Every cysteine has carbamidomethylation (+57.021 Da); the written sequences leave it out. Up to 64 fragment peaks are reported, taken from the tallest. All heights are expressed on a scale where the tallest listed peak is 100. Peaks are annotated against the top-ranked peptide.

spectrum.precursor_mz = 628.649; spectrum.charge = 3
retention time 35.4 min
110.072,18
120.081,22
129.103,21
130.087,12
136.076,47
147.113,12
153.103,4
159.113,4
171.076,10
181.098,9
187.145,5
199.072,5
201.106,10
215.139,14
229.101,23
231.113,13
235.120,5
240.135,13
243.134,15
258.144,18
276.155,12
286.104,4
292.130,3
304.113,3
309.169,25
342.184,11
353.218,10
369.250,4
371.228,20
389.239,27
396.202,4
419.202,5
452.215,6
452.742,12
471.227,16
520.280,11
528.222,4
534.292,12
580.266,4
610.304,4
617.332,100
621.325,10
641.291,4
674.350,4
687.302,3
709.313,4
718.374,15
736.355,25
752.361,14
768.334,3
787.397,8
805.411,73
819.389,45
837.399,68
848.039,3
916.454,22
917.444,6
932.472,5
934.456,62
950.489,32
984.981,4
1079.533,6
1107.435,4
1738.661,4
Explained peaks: 147.113 [y1 +K]; 276.155 [y2 +E]; 389.239 [y3 +L]; 520.280 [y4 +M]; 617.332 [y5 +P]; 309.169 [y5^2]; 718.374 [y6 +T]; 805.411 [y7 +S]; 934.456 [y8 +E]; 258.144 [b2 +KE]; 371.228 [b3 +I]; 534.292 [b4 +Y]; 621.325 [b5 +S]; 736.355 [b6 +D]; 837.399 [b7 +T]; 419.202 [b7^2]; 950.489 [b8 +L]; 1079.533 [b9 +E]; 129.103 [y1-H2O]; 130.087 [y1-NH3]; 787.397 [y7-H2O]; 916.454 [y8-H2O]; 240.135 [b2-H2O]; 353.218 [b3-H2O]; 819.389 [b7-H2O]; 932.472 [b8-H2O]; 187.145 [int TL-CO]; 201.106 [int PM-CO]; 215.139 [int TL]; 229.101 [int PM]; 243.134 [int EI]; 286.104 [int SDT-H2O]; 304.113 [int SDT]; 342.184 [int PML]; 471.227 [int PMLE]; 136.076 [imm Y]
Matches:
1. KEIYSDTLESTPMLEK - almost certain, 99%
Modifications: none
Monoisotopic mass: 1882.9234 Da
Backbone bonds with an ion: 14 of 15
From protein: Inositol polyphosphate-5-phosphatase A (INPP5A, Q14642)
Position in protein: 133-148
Observed mass: 1882.925 Da

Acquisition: The sample under study is from Homo sapiens. Precursor fragmentation: HCD.